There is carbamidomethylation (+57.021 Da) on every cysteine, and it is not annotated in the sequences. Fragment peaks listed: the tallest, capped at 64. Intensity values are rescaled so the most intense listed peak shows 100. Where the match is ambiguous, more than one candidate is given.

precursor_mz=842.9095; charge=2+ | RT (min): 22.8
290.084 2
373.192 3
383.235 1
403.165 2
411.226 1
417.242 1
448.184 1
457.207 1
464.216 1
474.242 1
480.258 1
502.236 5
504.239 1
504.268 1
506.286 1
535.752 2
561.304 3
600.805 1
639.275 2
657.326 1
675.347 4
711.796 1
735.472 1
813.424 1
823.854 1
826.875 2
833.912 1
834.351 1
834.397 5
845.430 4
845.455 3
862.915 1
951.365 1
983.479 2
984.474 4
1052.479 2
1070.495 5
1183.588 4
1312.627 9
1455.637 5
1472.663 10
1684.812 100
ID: VICELSGNHNGSLER, probability 99%
Calculated mass: 1683.7999 Da
Intensity explained: 82%
Bond coverage: 8 of 14
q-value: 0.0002
Annotated peaks: prec+ 1684.812; y13+ 1472.663; y12+ 1312.627; prec-NH3++ 834.397; b4+ 502.236; y13-NH3+ 1455.637; y10+ 1070.495; y6+ 675.347; y11+ 1183.588; b3+ 373.192; y5+ 561.304; y10++ 535.752; int ICE 403.165; y10-H2O+ 1052.479; y9+ 983.479; y3+ 417.242; y6-H2O+ 657.326; prec-H2O++ 833.912; a4+ 474.242

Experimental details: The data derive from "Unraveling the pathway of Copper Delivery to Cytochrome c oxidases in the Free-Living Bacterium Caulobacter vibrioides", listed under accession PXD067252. The sample derives from Caulobacter vibrioides NA1000. Sample details: strain: NA1000; material: whole cells. Enzymatic digestion was performed using trypsin. The spectra were recorded on timsTOF Pro.